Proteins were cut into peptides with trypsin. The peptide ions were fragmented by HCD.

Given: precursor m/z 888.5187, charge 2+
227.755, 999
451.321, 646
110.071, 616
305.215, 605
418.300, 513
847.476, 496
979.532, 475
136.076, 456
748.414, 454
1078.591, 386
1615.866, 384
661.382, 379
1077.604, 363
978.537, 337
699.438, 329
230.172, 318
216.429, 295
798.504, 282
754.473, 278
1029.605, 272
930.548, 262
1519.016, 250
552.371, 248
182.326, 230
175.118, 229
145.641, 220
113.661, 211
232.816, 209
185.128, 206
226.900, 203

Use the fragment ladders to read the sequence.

The precursor ion at m/z 888.5187 carries charge 2+, so its neutral mass is 1775.023 Da.

y series, reading in from the C-terminus, initial value water plus a proton (19.018):
y1 451.321: +432.303 = K(+304.21)
y2 552.371: +101.050 = T
y3 699.438: +147.067 = F
y4 798.504: +99.066 = V
What is left from the last y ion to MH+: 977.53 = a stretch of undetermined residues

b ions, from the N-terminus, starting at a proton (1.007):
b1 418.300: +417.293 = L/I with the terminal +304.21
b3 661.382: +243.082 = tentatively D + Q, or E + N, or G + W, order unknown
b4 748.414: +87.032 = S
b5 847.476: +99.062 = V
b7 1077.604: +230.128 = tentatively M + V, order unknown
How far from the last b ion to MH+ minus water? 680.42 = a stretch of undetermined residues

Across the two ladders, b 847.476 to the complement of y 798.504: 131.06 = M

So far the sequence reads [TMTpro]-L[243.082 Da]SVMVFTK[TMTpro], with masses in place of the unread parts. Read L as L or I.

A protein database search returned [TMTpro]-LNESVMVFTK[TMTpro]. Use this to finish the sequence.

243.082 = NE (calculated 243.086)
Total: 1775.015 Da calculated, 1775.023 Da from the precursor.

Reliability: high
What each peak is:
- y1, 451.32
- y2, 552.37
- y3, 699.44
- y4, 798.50
- b1, 418.30
- b3, 661.38
- b4, 748.41
- b5, 847.48
- b6, 978.54
- b7, 1077.60
- intact tag, 305.22